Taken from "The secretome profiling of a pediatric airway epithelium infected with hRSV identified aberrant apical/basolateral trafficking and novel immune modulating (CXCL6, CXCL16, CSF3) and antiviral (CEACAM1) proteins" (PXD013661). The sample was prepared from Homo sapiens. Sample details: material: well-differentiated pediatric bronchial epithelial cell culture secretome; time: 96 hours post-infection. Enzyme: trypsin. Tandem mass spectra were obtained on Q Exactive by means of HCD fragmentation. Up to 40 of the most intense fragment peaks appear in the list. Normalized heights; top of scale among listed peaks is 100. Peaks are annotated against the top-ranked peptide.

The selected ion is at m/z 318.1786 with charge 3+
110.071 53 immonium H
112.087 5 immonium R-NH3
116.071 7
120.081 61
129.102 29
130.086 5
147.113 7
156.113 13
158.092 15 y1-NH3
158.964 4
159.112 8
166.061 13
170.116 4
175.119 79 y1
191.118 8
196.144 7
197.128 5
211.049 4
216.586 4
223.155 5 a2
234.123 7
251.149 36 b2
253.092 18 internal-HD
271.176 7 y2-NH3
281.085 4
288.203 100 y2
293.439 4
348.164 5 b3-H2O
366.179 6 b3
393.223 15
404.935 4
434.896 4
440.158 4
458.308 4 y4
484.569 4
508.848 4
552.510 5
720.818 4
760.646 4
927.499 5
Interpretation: LHDEGIIR
Chance of being right: 0.98
Close rivals: none found
PTMs: none | Elemental formula: C41H69N13O13 | Theoretical neutral mass: 951.5138 Da | Matched intensity: 57% | Bond coverage: 5 of 7 | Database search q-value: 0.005 | Protein's organism: Homo sapiens